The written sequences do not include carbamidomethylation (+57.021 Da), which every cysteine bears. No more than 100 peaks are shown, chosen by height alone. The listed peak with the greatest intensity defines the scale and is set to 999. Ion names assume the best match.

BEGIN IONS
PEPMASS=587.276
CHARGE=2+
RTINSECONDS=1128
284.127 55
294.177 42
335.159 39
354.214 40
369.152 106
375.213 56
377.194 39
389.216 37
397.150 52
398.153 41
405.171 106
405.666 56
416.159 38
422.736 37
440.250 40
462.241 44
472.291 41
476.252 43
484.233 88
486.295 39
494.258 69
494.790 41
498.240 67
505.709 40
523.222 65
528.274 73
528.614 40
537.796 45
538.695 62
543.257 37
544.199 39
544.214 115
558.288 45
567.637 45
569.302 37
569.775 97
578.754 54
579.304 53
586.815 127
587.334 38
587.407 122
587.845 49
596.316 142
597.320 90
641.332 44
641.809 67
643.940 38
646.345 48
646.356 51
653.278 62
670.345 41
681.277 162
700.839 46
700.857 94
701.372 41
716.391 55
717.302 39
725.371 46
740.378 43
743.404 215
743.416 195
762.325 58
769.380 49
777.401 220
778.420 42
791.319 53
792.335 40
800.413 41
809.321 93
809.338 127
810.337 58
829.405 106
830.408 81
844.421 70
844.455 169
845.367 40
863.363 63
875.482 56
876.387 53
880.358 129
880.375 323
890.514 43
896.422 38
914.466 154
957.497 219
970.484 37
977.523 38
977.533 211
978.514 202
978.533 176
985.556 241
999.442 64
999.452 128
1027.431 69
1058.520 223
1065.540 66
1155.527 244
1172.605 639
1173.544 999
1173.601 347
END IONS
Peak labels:
294.177,y2
777.401,y6
914.466,y7
1058.520,y9
397.150,b4
544.214,b5
681.277,b6
809.338,b7
405.171,b7 2+
880.375,b8
1027.431,b9
476.252,y4-NH3
791.319,b7-H2O
505.709,b9-NH3 2+
369.152,a4
653.278,a6
999.442,a9
578.754,precursor-NH3 2+
1173.544,precursor
810.337,b7 13C
Match: DGSHFHQAFK - almost certain, 99%
Mods: none
Formula: C53H72N16O15
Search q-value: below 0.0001
Neutral mass: 1172.537 Da
Stretches of unproven order: G2-S3

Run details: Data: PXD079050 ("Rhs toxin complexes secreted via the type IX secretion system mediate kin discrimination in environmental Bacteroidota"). In terms of species, the sample is from Chryseobacterium nematophagum. Sample conditions: material: culture supernatant (secreted proteins); genotype: wild type; time: overnight culture; extract: TCA precipitation. The peptides come from proteins digested with trypsin. The spectra were recorded on timsTOF HT.